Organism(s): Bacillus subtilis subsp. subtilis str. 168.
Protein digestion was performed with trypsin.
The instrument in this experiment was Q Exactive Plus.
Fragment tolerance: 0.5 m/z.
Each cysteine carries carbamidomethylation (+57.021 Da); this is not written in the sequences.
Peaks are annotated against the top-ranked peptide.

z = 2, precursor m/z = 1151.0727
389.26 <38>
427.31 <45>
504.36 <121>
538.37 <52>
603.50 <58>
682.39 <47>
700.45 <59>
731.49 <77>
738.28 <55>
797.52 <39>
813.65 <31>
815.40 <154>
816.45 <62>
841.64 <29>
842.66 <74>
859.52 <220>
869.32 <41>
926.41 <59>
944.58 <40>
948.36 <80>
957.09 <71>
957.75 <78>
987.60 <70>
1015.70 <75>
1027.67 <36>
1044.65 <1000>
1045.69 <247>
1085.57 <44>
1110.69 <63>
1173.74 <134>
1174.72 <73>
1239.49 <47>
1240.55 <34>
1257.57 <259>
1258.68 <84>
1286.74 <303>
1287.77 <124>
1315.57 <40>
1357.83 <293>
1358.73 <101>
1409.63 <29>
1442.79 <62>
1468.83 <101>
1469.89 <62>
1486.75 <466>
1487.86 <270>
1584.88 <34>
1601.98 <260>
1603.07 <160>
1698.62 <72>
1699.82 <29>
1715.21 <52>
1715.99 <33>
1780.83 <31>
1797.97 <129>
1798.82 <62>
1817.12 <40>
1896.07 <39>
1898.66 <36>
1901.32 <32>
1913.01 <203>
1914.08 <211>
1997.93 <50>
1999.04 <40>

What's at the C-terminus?
Arginine, symbol R.

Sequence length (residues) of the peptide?
20 amino acid residues.

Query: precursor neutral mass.
Result 2300.131 Da; calc: (m/z − 1.00728) × 2.

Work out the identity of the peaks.
y4 at 504.36, y5 +V at 603.50, y6 +Q at 731.49, y7 +Q at 859.52, y9 +GQ at 1044.65, y10 +E at 1173.74, y11 +L at 1286.74, y12 +A at 1357.83, y13 +E at 1486.75, y14 +D at 1601.98, y17 +PTL at 1913.01, y17²⁺ at 957.09, y19²⁺ +KE at 1085.57, b3 +MKE at 389.26, b6 +PTL at 700.45, b7 +D at 815.40, b8 +E at 944.58, b11 +ALE at 1257.57, b13 +GQ at 1442.79, b16 +QQV at 1797.97, b18 +TV at 1997.93, y7-NH3 at 842.66, y9-NH3 at 1027.67, y13-H2O at 1468.83, y14-NH3 at 1584.88, y17-NH3 at 1896.07, b6-H2O at 682.39, b7-H2O at 797.52, b8-H2O at 926.41, b10-H2O at 1110.69, b16-NH3 at 1780.83, b7 13C at 816.45, y9 13C at 1045.69, y10 13C at 1174.72, b11 13C at 1258.68, y11 13C at 1287.77, y12 13C at 1358.73, y13 13C at 1487.86, y14 13C at 1603.07, b16 13C at 1798.82, y17 13C at 1914.08, b18 13C at 1999.04

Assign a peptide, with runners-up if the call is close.
MKEPTLDEALEGQQQVTVER
Estimated probability: 0.99
Alternative assignments: none